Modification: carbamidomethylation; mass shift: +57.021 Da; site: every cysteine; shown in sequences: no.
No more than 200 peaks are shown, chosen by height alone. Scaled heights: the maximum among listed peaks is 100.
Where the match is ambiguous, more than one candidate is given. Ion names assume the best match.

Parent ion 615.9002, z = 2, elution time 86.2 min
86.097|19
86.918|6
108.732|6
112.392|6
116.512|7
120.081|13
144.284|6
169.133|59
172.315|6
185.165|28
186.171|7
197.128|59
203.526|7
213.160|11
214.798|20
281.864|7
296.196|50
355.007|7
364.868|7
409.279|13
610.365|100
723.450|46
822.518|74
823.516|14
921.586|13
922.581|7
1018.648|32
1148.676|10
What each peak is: 610.365 y(5)+; 723.450 y(6)+; 822.518 y(7)+; 921.586 y(8)+; 213.160 b(2)+; 409.279 b(4)+; 185.165 a(2)+; 169.133 int PV-CO; 197.128 int PV; 296.196 int PVV; 86.097 Imm-L/I; 823.516 y(7)+ 13C; 922.581 y(8)+ 13C
Best candidate: VLPVVLPLQPR
Match confidence: very strong, 99%
Competing matches: none found
PTMs: none
Monoisotopic mass: 1229.7860 Da
Mass error: -0.1 ppm
Bond coverage: 5 of 10
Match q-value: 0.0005
Protein match: Rod outer segment membrane protein 1 (Rom1, P32958)
Protein's organism: Mus musculus
Measured neutral mass: 1229.786 Da
Cleavage: one end was not made by the enzyme
Residues the ladder does not order: V1-L2, P7-R11

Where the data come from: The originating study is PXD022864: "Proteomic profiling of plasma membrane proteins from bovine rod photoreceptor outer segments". Organisms in this study: Bos taurus and Mus musculus. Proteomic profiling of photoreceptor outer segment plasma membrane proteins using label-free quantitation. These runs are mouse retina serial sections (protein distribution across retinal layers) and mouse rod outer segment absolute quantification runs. Sample details: material: retina serial section; section number: 1. Peptides were generated by digestion with trypsin. Acquired on Q Exactive HF with HCD.